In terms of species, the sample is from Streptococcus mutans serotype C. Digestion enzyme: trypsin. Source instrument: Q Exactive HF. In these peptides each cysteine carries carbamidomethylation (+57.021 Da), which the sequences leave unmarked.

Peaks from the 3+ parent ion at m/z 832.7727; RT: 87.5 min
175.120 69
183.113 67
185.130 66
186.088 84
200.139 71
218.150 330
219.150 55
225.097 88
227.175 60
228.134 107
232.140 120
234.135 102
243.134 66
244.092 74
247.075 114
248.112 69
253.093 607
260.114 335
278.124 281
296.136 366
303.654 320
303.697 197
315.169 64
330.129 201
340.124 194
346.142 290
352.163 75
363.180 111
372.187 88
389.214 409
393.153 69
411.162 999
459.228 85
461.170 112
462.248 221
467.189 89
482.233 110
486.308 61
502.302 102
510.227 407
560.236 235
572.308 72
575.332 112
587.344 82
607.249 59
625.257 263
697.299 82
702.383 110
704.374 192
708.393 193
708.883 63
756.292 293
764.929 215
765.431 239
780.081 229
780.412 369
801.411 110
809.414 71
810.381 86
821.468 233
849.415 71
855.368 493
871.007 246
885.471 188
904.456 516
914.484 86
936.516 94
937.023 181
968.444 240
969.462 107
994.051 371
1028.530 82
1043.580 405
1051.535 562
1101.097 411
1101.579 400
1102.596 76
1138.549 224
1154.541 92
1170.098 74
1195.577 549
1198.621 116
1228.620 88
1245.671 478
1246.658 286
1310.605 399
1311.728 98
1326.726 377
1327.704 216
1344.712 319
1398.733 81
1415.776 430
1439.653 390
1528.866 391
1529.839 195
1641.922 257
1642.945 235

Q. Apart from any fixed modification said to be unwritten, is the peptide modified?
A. No modifications to list.

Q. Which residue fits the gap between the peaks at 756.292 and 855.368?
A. Taking the difference yields 99.076, in agreement with valine (V), residue mass 99.068.

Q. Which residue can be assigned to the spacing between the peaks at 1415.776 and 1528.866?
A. With a residue mass of 113.084, leucine or isoleucine (L/I) matches the gap of 113.090.

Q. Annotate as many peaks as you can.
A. y2 +AK = 218.150 | y4 +GN = 389.214 | y5 +L = 502.302 | y9 = 885.471 | y12 +GFR = 1245.671 | y13 +V = 1344.712 | y14 +A = 1415.776 | y14²⁺ = 708.393 | y15 +L = 1528.866 | y15²⁺ = 764.929 | y16 +I = 1641.922 | y16²⁺ = 821.468 | y17²⁺ +V = 871.007 | y18²⁺ +M = 936.516 | y19²⁺ +D = 994.051 | y20²⁺ +V = 1043.580 | y21²⁺ +D = 1101.097 | y22³⁺ +H = 780.081 | b3 +ASH = 296.136 | b4 +D = 411.162 | b5 +V = 510.227 | b6 +D = 625.257 | b7 +M = 756.292 | b8 +V = 855.368 | b9 +I = 968.444 | y2-H2O = 200.139 | y3-NH3 = 315.169 | y4-NH3 = 372.187 | y12-NH3 = 1228.620 | y13-H2O = 1326.726 | y13-NH3 = 1327.704 | y14-NH3 = 1398.733 | b3-H2O = 278.124 | b4-H2O = 393.153 | b6-H2O = 607.249 | a5 = 482.233 | int. LA = 185.130 | int. NA = 186.088 | int. SH = 225.097 | int. IL = 227.175 | int. AVG = 228.134 | int. DM = 247.075 | int. HD = 253.093 | int. DVD = 330.129 | int. SHD = 340.124 | int. VDM = 346.142 | int. HDV = 352.163 | int. DMVI = 459.228 | int. DVDM = 461.170 | int. HDVD = 467.189 | y15²⁺ isotope = 765.431 | y22³⁺ isotope = 780.412 | y18²⁺ isotope = 937.023

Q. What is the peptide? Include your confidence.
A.
  ASHDVDMVILAVGFRPNTALGNAK (confidence 0.99)